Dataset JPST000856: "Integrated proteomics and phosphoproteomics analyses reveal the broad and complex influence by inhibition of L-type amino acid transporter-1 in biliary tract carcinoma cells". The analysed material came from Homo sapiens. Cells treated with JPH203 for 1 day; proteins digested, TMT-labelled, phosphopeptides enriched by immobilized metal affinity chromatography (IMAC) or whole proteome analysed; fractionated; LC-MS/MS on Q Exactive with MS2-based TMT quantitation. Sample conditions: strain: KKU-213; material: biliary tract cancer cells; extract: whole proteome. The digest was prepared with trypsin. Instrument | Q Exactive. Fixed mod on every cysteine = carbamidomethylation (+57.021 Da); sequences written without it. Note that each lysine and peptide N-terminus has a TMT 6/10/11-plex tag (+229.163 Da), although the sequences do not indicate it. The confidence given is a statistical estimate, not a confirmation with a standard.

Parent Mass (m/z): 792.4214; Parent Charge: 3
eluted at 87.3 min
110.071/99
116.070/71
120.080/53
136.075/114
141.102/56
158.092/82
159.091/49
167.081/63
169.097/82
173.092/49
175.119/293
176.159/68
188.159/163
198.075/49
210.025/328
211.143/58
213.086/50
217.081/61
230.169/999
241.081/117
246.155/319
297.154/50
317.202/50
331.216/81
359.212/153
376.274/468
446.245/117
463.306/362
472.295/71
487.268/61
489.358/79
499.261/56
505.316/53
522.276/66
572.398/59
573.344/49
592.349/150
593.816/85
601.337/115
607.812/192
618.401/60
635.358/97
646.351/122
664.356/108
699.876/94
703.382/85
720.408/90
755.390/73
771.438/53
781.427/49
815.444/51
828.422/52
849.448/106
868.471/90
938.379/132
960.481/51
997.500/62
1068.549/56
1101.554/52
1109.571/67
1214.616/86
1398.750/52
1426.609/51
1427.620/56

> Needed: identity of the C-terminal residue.
It is lysine (K).

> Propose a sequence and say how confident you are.
EQERLEAELAQEQESK
Match confidence: near certain

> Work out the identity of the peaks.
230.17 → whole tag
331.22 → a1
359.21 → b1
376.27 → y1
463.31 → y2
487.27 → b2
499.26 → b6-NH3²⁺
592.35 → y3
607.81 → b8²⁺
664.36 → b9²⁺
699.88 → b10²⁺
703.38 → y4-NH3
720.41 → y4
755.39 → b4-NH3
828.42 → b12²⁺
849.45 → y5
868.47 → b5-NH3
960.48 → y6-NH3
1068.55 → b7-NH3
1214.62 → b8
1398.75 → b10

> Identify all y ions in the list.
y1, y2, y3, y4 and y5.

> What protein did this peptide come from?
Serine/threonine-protein kinase MRCK gamma (CDC42BPG, Q6DT37), residues 648 to 663.

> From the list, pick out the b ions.
b1, b2, b8, b9, b10 and b12.

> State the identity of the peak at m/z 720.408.
The peak at m/z 720.408 is assigned to y4, which represents the last 4 residues (QESK), charge 1+.